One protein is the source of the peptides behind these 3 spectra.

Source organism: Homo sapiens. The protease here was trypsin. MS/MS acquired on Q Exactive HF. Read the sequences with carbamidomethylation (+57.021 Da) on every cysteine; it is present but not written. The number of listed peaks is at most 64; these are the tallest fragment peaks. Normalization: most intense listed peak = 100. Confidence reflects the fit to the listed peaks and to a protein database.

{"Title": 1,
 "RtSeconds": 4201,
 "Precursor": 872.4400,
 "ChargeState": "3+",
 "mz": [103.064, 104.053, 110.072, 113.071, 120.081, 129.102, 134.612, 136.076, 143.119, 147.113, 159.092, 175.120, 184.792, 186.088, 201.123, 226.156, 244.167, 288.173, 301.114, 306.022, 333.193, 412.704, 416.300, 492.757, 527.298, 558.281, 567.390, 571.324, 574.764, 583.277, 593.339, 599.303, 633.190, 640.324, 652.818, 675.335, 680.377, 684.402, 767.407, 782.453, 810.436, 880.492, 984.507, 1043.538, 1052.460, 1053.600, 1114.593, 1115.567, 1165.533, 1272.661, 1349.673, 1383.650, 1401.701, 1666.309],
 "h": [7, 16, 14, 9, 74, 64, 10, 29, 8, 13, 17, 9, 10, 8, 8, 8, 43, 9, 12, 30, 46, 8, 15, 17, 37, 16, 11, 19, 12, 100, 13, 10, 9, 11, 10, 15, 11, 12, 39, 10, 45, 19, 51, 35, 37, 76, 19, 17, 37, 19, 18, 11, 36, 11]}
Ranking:
1. TGKGQVIDANMVEGTAYLSSFLWK: 0.90
Fragment ions: {"104.053": "Imm-M", "120.081": "Imm-F", "129.102": "y1-H2O", "136.076": "Imm-Y", "147.113": "y1", "159.092": "Imm-W", "186.088": "int. GQ", "201.123": "int. LS", "301.114": "int. DAN", "333.193": "y2", "492.757": "b10(2+)", "558.281": "b11(2+)", "571.324": "b6", "593.339": "y4", "599.303": "b12-NH3(2+)", "680.377": "y5", "684.402": "b7", "767.407": "y6", "880.492": "y7", "984.507": "b10", "1043.538": "y8", "1114.593": "y9", "1115.567": "b11", "1272.661": "y11", "1383.650": "b14-NH3", "1401.701": "y12"}

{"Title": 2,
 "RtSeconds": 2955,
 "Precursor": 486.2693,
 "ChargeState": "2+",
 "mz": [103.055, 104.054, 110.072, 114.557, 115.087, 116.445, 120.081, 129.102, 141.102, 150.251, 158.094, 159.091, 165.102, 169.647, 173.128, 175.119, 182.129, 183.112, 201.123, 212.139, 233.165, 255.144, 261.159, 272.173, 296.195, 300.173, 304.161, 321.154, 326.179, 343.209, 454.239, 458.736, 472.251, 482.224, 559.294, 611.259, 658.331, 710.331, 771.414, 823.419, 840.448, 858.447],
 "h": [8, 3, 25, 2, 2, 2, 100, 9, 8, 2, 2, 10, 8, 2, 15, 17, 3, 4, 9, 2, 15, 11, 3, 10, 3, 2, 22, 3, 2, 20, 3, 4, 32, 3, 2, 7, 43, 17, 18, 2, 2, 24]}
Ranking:
1. LSLWEAPR: 0.99
Fragment ions: {"158.094": "y1-NH3", "159.091": "Imm-W", "173.128": "a2", "175.119": "y1", "183.112": "b2-H2O", "201.123": "b2", "255.144": "y2-NH3", "272.173": "y2", "296.195": "b3-H2O", "300.173": "int. LW", "321.154": "y5-NH3(2+)", "326.179": "y3-NH3", "343.209": "y3", "454.239": "y4-H2O", "472.251": "y4", "658.331": "y5", "771.414": "y6", "858.447": "y7"}

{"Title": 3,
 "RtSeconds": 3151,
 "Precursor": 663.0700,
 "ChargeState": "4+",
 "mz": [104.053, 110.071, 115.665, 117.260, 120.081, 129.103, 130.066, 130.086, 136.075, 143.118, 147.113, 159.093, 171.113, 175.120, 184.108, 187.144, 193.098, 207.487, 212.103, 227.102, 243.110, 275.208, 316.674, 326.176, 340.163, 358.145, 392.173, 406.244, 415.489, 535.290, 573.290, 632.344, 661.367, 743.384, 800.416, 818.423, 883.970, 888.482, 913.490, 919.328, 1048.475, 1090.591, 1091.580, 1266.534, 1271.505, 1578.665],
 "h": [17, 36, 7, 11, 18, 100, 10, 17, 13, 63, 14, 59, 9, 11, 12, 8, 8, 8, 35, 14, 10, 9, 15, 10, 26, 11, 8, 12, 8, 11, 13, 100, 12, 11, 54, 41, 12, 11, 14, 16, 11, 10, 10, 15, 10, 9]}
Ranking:
1. GLGLKSDELPNQMSMDDWPEMKK: 0.90
Fragment ions: {"104.053": "Imm-M", "129.103": "y1-H2O", "130.086": "y1-NH3", "143.118": "a2", "147.113": "y1", "159.093": "Imm-W", "171.113": "b2", "184.108": "int. PN-CO", "212.103": "int. PN", "227.102": "int. PE", "243.110": "int. NQ", "275.208": "y2", "316.674": "y5(2+)", "340.163": "int. PNQ", "358.145": "int. PEM", "406.244": "y3", "535.290": "y4", "632.344": "y5", "800.416": "b8", "818.423": "y6", "913.490": "b9", "1048.475": "y8", "1266.534": "y10"}

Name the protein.
Alpha-methylacyl-CoA racemase (AMACR, Q9UHK6).

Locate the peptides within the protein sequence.
TGKGQVIDANMVEGTAYLSSFLWK (174-197), LSLWEAPR (201-208), GLGLKSDELPNQMSMDDWPEMKK (247-269).

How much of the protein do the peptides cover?
Sequence coverage: 55/382 residues, 14%.